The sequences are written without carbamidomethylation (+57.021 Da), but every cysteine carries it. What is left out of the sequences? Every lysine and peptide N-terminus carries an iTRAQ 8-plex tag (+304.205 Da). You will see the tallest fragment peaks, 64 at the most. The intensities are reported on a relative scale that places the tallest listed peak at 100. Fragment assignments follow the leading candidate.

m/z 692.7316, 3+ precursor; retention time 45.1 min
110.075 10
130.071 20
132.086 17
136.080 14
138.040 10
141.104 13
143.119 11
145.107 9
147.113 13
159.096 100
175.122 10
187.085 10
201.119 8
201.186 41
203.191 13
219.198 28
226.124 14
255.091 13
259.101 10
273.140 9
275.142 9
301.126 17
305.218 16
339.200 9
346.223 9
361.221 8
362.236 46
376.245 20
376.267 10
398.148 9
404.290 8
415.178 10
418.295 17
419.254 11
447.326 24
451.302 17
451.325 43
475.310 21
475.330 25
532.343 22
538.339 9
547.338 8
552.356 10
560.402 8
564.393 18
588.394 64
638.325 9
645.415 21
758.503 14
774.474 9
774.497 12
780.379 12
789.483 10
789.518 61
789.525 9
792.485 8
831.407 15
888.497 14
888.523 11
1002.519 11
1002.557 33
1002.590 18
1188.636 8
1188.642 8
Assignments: y1 at 451.325; y2 at 564.393; y4 at 789.518; b1 at 362.236; b2 at 475.310; b3 at 588.394; b4 at 774.474; b5 at 888.523; b6 at 1002.557; b7 at 1188.642; a2 at 447.326; a3 at 560.402; internal PQL at 339.200
Suggested sequence: GIIWNNWVPQLK (near certain, 99%)
Modified residues: only the fixed ones
Molecular formula: C85[13C]14H154N24[15N]2O22
Monoisotopic mass: 2075.2141 Da
Precursor error: -19.8 ppm
Taxon: Arachis hypogaea
Neutral mass: 2075.173 Da
Residues the ladder does not order: P9-Q10

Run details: organism=Arachis hypogaea. The sample: run type: fraction series; material: shell; extract: high-pH reversed-phase peptide fraction; itraq channels: mixed treatment conditions. Digested with trypsin. Acquired on TripleTOF 5600.